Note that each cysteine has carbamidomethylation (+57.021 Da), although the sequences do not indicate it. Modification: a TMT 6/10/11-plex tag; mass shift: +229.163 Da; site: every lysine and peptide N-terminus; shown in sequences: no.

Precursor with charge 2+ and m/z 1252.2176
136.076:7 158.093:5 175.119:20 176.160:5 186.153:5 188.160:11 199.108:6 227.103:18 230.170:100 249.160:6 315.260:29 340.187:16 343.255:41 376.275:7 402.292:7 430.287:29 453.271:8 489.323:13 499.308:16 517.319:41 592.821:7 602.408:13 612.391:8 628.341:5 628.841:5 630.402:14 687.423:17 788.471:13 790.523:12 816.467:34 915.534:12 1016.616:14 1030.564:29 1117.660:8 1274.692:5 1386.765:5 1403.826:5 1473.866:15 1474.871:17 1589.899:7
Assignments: 175.12 [y1], 790.52 [y6], 1016.62 [y8], 1117.66 [y9], 1473.87 [y13], 343.26 [b1], 430.29 [b2], 517.32 [b3], 630.40 [b4], 687.42 [b5], 816.47 [b6], 915.53 [b7], 1030.56 [b8], 1386.77 [b12], 158.09 [y1-17], 499.31 [b3-18], 612.39 [b4-18], 315.26 [a1], 402.29 [a2], 489.32 [a3], 602.41 [a4], 788.47 [a6], 199.11 [int(TP)], 227.10 [int(PE)], 340.19 [int(PEL)], 453.27 [int(PELL)], 136.08 [Imm-Y], 230.17 [whole tag], 1474.87 [y13 isotope]
Suggested sequence: LSSLGEVDATALTPELLLYIR
Chance of being right: 99%
Molecular formula: C111[13C]4H192N25[15N]O35
Share of listed intensity explained: 89%
Species: Mus musculus

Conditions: The biological source of the sample is Mus musculus. Experimental condition: strain: C57BL/6 background; material: tibialis anterior muscle; health: mixed: healthy and Duchenne muscular dystrophy models; multiplexed genotypes: wild type, mdx, mdx52 (3 mice each); fraction: IEF fraction 22. Digestion of the proteins employed trypsin. MS2 spectra: HCD, acquired on Q Exactive.